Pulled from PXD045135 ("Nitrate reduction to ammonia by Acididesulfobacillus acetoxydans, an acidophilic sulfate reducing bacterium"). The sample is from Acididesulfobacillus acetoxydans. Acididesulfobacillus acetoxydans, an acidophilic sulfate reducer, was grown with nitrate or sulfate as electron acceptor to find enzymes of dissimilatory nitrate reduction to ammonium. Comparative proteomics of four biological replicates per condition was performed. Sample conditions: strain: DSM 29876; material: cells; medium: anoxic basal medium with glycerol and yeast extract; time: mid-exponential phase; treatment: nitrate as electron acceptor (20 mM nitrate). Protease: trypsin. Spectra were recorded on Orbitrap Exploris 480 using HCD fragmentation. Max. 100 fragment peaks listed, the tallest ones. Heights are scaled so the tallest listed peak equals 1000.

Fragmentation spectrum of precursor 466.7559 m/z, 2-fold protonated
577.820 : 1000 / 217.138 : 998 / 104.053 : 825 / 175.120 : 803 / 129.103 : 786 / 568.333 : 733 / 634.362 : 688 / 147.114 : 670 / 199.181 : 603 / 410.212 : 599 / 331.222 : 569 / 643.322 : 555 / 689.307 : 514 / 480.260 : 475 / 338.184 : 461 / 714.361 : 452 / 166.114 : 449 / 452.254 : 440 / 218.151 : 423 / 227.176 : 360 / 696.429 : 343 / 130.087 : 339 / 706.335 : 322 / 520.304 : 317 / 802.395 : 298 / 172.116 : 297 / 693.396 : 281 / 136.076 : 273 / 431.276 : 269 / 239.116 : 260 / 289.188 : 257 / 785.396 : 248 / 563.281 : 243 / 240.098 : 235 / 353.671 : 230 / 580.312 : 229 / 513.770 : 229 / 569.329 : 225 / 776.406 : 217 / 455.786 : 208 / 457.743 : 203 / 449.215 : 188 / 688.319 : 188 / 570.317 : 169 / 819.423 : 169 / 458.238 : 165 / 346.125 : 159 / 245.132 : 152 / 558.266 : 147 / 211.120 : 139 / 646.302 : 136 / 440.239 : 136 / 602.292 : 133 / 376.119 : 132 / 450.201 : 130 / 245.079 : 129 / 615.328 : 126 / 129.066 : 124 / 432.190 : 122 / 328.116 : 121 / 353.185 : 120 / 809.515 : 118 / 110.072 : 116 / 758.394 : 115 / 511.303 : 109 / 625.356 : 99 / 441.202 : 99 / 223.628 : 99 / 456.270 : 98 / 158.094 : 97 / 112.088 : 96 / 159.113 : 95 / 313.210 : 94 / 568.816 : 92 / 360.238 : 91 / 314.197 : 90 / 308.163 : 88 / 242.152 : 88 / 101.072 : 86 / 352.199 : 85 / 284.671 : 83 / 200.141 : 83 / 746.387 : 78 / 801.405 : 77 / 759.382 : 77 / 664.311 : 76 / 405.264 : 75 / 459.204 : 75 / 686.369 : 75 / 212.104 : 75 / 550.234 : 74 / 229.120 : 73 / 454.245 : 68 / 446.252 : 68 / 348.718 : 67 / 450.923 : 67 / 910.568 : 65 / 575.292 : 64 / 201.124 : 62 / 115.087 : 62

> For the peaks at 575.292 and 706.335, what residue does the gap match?
The match is methionine (M): gap 131.043, residue mass 131.040.

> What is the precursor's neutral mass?
It is 931.497 Da, since (m/z − 1.00728) × 2 gives that value.

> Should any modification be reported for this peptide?
Nope.

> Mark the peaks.
y1 +R at 175.12, y2 +R at 331.22, y3 +D at 446.25, y4 +E at 575.29, y5 +M at 706.34, y5 2+ at 353.67, y6 +L at 819.42, y6 2+ at 410.21, b2 +IL at 227.18, b5 +MED at 602.29, b6 +R at 758.39, y1-NH3 at 158.09, y2-H2O at 313.21, y2-NH3 at 314.20, y4-NH3 at 558.27, y5-H2O at 688.32, y5-NH3 at 689.31, y6-H2O at 801.41, y6-NH3 at 802.40, a2 at 199.18, prec-NH3 2+ at 458.24, int. MED at 376.12, imm M at 104.05, imm R-NH3 at 112.09

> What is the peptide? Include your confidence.
ILMEDRR
Est. probability: 99%
Probable co-eluting peptide: MLDETLKHAGRK/3 at m/z 466.92, with y1 at 147.11, b2 at 245.13, y3 at 360.24, y4 at 431.28, y5 at 568.33, y6 at 696.43, y7 at 809.52, y8 at 910.57